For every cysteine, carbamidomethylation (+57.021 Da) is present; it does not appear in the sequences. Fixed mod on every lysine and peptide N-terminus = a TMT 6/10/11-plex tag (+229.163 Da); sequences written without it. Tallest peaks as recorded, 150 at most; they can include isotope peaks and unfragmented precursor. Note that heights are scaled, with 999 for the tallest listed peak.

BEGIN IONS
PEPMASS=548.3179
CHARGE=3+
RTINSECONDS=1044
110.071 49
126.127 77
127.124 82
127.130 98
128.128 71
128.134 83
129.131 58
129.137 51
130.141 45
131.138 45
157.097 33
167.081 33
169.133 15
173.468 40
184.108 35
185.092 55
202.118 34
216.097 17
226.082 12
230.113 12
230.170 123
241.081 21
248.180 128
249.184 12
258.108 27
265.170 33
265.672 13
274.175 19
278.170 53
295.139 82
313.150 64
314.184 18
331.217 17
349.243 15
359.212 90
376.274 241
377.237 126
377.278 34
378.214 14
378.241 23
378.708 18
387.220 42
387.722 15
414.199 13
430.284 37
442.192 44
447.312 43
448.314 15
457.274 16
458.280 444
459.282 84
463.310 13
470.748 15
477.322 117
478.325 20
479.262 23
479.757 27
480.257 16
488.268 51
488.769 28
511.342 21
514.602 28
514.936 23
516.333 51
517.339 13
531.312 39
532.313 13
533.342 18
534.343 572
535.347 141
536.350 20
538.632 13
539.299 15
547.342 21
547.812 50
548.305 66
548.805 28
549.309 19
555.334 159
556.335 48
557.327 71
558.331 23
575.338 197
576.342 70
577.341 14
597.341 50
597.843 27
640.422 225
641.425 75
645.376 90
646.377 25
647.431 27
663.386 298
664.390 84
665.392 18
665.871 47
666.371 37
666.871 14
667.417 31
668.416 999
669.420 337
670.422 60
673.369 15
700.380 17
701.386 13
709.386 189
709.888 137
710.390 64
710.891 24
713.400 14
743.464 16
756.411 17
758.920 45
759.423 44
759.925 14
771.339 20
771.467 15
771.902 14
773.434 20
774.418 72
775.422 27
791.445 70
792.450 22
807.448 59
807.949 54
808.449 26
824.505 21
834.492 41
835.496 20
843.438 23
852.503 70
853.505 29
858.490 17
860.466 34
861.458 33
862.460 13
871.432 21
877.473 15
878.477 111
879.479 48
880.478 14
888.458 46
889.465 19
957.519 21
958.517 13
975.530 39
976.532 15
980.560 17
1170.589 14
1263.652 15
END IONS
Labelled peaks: 376.27 y(1)+ +K, 477.32 y(2)+ +T, 534.34 y(3)+ +G, 663.39 y(4)+ +E, 791.45 y(5)+ +Q, 878.48 y(6)+ +S, 975.53 y(7)+ +P, 488.27 y(7)++, 359.21 b(1)+ +E, 458.28 b(2)+ +V, 555.33 b(3)+ +P, 668.42 b(4)+ +L, 852.50 b(6)+ +PS, 980.56 b(7)+ +Q, 516.33 y(3)-H2O+, 645.38 y(4)-H2O+, 773.43 y(5)-H2O+, 774.42 y(5)-NH3+, 387.22 y(5)-H2O++, 860.47 y(6)-H2O+, 957.52 y(7)-H2O+, 479.26 y(7)-H2O++, 479.76 y(7)-NH3++, 834.49 b(6)-H2O+, 331.22 a(1)+, 430.28 a(2)+, 640.42 a(4)+, 824.51 a(6)+, 157.10 int. PS-CO, 167.08 int. PS-H2O, 185.09 int. PS, 216.10 int. SQ, 230.11 int. QE-CO, 258.11 int. QE, 295.14 int. PSQ-H2O, 313.15 int. PSQ, 442.19 int. PSQE, 230.17 intact tag, 126.13 tag reporter, 127.12 tag reporter, 127.13 tag reporter, 128.13 tag reporter, 128.13 tag reporter, 129.13 tag reporter, 129.14 tag reporter, 130.14 tag reporter, 131.14 tag reporter, 377.28 y(1)+ iso1, 387.72 y(5)-H2O++ iso1, 459.28 b(2)+ iso1, 478.33 y(2)+ iso1, 480.26 y(7)-NH3++ iso1, 488.77 y(7)++ iso1, 517.34 y(3)-H2O+ iso1, 535.35 y(3)+ iso1, 536.35 y(3)+ iso2, 556.34 b(3)+ iso1, 641.43 a(4)+ iso1, 646.38 y(4)-H2O+ iso1, 664.39 y(4)+ iso1, 665.39 y(4)+ iso2, 669.42 b(4)+ iso1, 670.42 b(4)+ iso2, 775.42 y(5)-NH3+ iso1, 792.45 y(5)+ iso1, 835.50 b(6)-H2O+ iso1, 853.51 b(6)+ iso1, 879.48 y(6)+ iso1, 880.48 y(6)+ iso2, 958.52 y(7)-H2O+ iso1, 976.53 y(7)+ iso1
Hits:
  EVPLPSQEGTK, confident
Modifications: only the fixed ones; Molecular formula: C67[13C]8H125N15[15N]2O23; Monoisotopic mass: 1641.9343 Da; Cleavages seen: 10 of 10; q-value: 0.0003; Species: Chaetomium thermophilum; Neutral mass: 1641.932 Da

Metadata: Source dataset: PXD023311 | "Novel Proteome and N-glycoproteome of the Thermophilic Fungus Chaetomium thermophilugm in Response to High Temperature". Derived from Thermochaetoides thermophila. Conditions of this sample: strain: CGMCC 3.17990; material: mycelium; medium: CCM medium; time: 3 days growth; temperature: 30, 50 and 55 °C mixed in one TMT set; fraction: 13. For digestion, trypsin was used. MS/MS on Q Exactive Plus, fragmentation by HCD.